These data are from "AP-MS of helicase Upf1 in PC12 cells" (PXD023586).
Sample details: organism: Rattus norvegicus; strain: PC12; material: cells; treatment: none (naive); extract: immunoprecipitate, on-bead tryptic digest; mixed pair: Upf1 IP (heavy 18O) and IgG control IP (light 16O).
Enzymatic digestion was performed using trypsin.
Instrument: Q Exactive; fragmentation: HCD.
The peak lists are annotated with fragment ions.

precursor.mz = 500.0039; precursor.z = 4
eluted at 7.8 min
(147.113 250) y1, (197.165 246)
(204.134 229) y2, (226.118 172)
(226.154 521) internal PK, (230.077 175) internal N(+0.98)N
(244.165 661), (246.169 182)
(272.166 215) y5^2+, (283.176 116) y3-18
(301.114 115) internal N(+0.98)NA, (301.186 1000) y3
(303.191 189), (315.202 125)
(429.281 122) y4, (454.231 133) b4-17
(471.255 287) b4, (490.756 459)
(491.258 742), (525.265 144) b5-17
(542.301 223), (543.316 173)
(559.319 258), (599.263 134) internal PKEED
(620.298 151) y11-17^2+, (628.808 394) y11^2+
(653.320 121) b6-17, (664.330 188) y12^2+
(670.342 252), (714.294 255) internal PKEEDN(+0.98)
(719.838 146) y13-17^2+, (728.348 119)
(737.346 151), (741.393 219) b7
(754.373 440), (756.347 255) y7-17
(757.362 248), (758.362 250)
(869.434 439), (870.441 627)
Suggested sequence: KLN(+0.98)NAQAPKEEDN(+0.98)NKPGK
Confidence: 45%
Alternatives: KLNN(+0.98)AQAPKEEDN(+0.98)NKPGK [30%]; KLN(+0.98)NAQAPKEEDNN(+0.98)KPGK [10%]; KLNN(+0.98)AQAPKEEDNN(+0.98)KPGK [10%]
Precursor neutral mass: 1995.986 Da